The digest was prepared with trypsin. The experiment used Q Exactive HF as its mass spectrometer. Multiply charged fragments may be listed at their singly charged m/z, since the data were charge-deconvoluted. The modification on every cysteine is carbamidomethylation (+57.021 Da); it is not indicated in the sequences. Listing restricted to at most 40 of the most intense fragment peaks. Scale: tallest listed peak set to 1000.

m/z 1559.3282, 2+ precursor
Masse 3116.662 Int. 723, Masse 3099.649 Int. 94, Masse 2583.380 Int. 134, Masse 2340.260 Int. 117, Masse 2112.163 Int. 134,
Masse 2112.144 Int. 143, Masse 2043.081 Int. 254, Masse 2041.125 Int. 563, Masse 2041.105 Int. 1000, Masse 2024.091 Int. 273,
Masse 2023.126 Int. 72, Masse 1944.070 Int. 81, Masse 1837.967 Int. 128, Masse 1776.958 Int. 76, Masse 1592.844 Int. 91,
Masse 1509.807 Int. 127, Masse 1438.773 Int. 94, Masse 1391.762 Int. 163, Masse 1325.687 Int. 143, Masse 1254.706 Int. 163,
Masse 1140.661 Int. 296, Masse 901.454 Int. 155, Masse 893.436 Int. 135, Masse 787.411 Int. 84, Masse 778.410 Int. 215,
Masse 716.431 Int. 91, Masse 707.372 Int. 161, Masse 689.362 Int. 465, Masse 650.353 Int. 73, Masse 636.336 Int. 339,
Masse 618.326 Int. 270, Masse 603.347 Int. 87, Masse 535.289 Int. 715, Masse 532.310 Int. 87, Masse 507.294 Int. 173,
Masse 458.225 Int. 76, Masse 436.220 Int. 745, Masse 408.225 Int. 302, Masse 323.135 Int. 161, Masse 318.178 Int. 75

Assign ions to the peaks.
318.178 y3
323.135 b4
408.225 a5
436.220 b5
507.294 a6
532.310 y5
535.289 b6
603.347 y6
618.326 b7-H2O
636.336 b7
689.362 b8-H2O
707.372 b8
716.431 y7
778.410 b9
893.436 b10
1140.661 y11
1254.706 y12
1325.687 b15-NH3
1391.762 y13
1944.070 y19
2024.091 y20-NH3
2041.105 y20
2112.144 y21
2340.260 y23
2583.380 y26

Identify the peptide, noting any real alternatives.
[Gln->pyro-Glu]-QGPGLVTAADIAPPAGVEVHNPDLVLATLNGK
Assignment confidence: 0.99